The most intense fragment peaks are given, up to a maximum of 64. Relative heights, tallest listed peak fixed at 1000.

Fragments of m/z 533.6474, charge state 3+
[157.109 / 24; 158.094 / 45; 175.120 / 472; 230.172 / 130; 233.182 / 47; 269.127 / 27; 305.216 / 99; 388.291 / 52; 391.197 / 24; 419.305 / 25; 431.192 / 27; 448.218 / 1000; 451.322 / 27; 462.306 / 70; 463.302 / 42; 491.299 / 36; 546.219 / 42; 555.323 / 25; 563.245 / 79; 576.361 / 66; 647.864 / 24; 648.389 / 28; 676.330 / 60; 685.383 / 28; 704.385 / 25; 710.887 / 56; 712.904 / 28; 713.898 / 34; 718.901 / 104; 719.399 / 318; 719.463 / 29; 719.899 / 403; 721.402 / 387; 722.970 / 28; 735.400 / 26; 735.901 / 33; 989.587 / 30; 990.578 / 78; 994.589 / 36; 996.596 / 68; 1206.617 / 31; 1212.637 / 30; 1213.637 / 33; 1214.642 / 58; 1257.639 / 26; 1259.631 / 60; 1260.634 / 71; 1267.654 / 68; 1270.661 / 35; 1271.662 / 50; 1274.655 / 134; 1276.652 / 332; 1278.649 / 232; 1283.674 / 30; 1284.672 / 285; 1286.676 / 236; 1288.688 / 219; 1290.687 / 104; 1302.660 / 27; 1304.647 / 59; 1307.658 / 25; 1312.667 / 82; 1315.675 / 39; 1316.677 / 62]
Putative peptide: (+304.21)-WK(+304.21)IDGSER
Conf.: 0.99
Calculated monoisotopic mass: 1597.9073 Da; Intensity explained: 33%; Bond coverage: 7 of 7; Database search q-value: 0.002
Identified fragments:
| m/z | ion |
|---|---|
| 157.11 | y1-H2O+ |
| 158.09 | y1-NH3+ |
| 175.12 | y1+ |
| 305.22 | tag ion |
| 391.20 | y3+ |
| 431.19 | y4-NH3+ |
| 448.22 | y4+ |
| 462.31 | b2++ |
| 463.30 | a1+ |
| 491.30 | b1+ |
| 546.22 | y5-NH3+ |
| 563.25 | y5+ |
| 576.36 | b4++ |
| 648.39 | b6++ |
| 676.33 | y6+ |
| 712.90 | b7++ |

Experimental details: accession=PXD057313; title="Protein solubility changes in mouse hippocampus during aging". In terms of species, the sample is from Mus musculus. The study examines how protein solubility changes in the mouse hippocampus during aging, profiling soluble and insoluble protein fractions. Samples from different ages and fractions were labelled with 18-plex TMT, pooled, and fractionated by basic pH reverse phase chromatography, so each run holds all conditions. Sample conditions: run type: fraction series; material: hippocampus; fraction: 12. The sample was digested using trypsin. How were the spectra acquired? On Orbitrap Exploris 480, using HCD.